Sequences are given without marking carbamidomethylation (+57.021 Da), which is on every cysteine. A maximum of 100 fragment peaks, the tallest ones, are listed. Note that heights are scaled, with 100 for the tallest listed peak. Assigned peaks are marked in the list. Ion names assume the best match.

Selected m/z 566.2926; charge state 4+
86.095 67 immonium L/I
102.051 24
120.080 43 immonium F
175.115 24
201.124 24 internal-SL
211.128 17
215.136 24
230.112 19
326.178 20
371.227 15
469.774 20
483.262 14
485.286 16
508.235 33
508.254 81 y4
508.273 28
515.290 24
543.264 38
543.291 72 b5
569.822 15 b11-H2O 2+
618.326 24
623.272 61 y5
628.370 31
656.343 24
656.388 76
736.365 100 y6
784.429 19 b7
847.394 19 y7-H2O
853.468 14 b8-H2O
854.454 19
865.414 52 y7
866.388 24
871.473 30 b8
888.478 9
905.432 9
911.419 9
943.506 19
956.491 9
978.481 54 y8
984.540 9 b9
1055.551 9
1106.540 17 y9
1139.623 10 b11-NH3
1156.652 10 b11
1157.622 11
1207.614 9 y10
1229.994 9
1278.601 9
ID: ARDSLIQSLATQLELDGFER
Confidence: very strong
Formula: C97H160N28O34; Precursor mass error: -10.5 ppm; Matched intensity: 54%; Taxon: Homo sapiens

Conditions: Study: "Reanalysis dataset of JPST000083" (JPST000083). The material is from Homo sapiens. iPSC protein digest analysed without prefractionation on a two-meter monolithic silica C18 capillary column coupled to a TripleTOF 5600; data searched with ProteinPilot, X!Tandem and Comet against UniProt/Swiss-Prot human. Experimental condition: strain: 414C2 induced pluripotent stem cell line; material: cells. The enzyme used for digestion was trypsin. Measured on TripleTOF 5600.